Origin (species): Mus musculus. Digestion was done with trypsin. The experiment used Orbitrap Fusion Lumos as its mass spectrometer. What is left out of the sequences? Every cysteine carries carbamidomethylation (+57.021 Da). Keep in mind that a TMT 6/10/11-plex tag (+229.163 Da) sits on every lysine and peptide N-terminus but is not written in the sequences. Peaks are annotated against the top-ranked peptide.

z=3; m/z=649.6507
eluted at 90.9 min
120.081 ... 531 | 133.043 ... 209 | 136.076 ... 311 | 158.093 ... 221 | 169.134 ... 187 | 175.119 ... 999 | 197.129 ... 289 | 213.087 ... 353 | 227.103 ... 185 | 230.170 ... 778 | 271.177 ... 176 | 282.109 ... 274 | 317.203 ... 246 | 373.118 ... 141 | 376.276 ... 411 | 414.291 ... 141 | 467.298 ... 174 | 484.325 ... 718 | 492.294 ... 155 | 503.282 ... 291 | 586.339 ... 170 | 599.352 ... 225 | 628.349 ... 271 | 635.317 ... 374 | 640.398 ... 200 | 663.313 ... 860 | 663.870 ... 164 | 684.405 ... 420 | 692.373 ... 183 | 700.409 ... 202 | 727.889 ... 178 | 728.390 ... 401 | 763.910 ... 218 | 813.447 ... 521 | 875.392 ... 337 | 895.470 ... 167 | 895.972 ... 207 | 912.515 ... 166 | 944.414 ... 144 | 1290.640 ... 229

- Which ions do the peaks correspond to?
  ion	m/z
C(cam) immonium	133.04
y1-NH3	158.09
internal-PV-CO	169.13
y1	175.12
internal-PV	197.13
internal-PD	213.09
internal-EP	227.10
whole tag	230.17
y2-NH3	271.18
b1	317.20
internal-CPD	373.12
y4-NH3	467.30
y4	484.33
b2	503.28
a3	635.32
b3	663.31
y6	684.41
y7	813.45
b5	875.39
y8	912.52

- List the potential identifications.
  SWCPDCVEAEPVIR [99%]

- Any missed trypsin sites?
  No, none.